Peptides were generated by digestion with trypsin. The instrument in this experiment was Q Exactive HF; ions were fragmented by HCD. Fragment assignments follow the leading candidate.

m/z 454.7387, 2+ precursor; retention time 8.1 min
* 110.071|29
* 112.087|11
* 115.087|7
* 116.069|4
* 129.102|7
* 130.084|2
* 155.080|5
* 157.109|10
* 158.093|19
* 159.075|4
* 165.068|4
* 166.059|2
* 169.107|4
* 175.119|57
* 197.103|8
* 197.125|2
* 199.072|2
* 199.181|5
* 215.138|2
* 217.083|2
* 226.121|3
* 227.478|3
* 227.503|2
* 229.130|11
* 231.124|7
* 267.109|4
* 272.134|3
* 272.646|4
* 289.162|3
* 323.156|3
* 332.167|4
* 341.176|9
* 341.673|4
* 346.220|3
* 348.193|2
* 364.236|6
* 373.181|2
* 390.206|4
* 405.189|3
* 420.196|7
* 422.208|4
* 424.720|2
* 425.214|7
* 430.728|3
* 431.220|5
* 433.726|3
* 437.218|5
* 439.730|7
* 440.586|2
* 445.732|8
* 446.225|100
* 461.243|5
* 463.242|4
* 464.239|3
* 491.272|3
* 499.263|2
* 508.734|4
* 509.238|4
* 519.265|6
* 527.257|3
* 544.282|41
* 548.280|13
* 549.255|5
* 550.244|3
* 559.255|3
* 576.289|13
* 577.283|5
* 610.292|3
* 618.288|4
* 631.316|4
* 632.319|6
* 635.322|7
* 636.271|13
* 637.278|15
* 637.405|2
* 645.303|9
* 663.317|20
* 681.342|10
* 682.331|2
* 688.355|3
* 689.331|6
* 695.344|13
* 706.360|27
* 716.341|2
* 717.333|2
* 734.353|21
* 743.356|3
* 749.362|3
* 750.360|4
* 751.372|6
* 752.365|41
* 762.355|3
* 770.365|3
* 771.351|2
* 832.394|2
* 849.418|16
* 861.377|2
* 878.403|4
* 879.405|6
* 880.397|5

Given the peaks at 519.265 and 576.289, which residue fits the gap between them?
Here the gap is 57.024, a match for glycine (G) with its residue mass of 57.021.

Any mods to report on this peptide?
Negative.

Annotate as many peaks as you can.
y1 +R at 175.119, y4 +GSA at 390.206, y5 +A at 461.243, y5++ at 231.124, y6 +S at 548.280, y7 +F at 695.344, y8 +G at 752.365, b5 at 519.265, b6 +G at 576.289, b7 +S at 663.317, b7++ at 332.167, b8 +A at 734.353, y1-H2O at 157.109, y1-NH3 at 158.093, y2-NH3 at 229.130, y4-NH3 at 373.181, b2-NH3 at 197.103, b6-NH3 at 559.255, b7-H2O at 645.303, b7-H2O++ at 323.156, b8-H2O at 716.341, b8-NH3 at 717.333, a5 at 491.272, a7 at 635.322, a8 at 706.360, precursor-H2O++ at 445.732, precursor-NH3++ at 446.225, SA internal at 159.075, immonium R-NH3 at 112.087

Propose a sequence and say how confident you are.
RGFSAGSAR, almost certain
Further peaks fit a co-eluting peptide: NTKHEISEMNR (3+, m/z 453.55): y2 at 289.162, b5 at 610.292, y5 at 636.271, y6 at 749.362, y7 at 878.403